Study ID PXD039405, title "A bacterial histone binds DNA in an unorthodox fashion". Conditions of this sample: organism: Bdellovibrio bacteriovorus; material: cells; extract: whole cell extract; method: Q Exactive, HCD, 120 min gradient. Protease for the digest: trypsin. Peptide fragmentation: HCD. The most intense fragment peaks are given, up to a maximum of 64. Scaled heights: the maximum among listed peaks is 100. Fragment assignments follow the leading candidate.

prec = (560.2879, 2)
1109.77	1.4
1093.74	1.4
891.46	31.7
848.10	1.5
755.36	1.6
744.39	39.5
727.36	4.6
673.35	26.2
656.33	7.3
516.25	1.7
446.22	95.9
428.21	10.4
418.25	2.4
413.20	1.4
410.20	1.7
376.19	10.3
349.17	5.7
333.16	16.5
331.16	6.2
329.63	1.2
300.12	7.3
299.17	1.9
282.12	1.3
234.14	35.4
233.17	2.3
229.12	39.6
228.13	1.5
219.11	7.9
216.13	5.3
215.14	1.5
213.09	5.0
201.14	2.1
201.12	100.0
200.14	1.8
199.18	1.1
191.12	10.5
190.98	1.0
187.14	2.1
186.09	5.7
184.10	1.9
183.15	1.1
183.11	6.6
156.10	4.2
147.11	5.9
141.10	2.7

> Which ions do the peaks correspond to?
ion	m/z
y1	147.11
internal AN	186.09
internal FA-CO	191.12
internal NL-CO	200.14
a2	201.12
internal PD	213.09
y2-H2O	216.13
internal FA	219.11
internal NL	228.13
b2	229.12
y2	234.14
internal ANL	299.17
internal PDS	300.12
y3-H2O	331.16
internal FAN	333.16
y3	349.17
b3	376.19
y4-H2O	428.21
y4	446.22
y6	673.35
y7-NH3	727.36
y7	744.39
y8	891.46

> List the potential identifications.
DLFANLPDSK
Match probability: 0.99
Close rivals: none close

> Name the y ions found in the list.
y1, y2, y3, y4, y6, y7 and y8.

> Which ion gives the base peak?
The m/z 201.12 peak is a2, meaning the first 2 residues (DL), charge 1+, minus CO.

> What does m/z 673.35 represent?
The ion at m/z 673.35 is y6, corresponding to the last 6 residues (NLPDSK), charge 1+.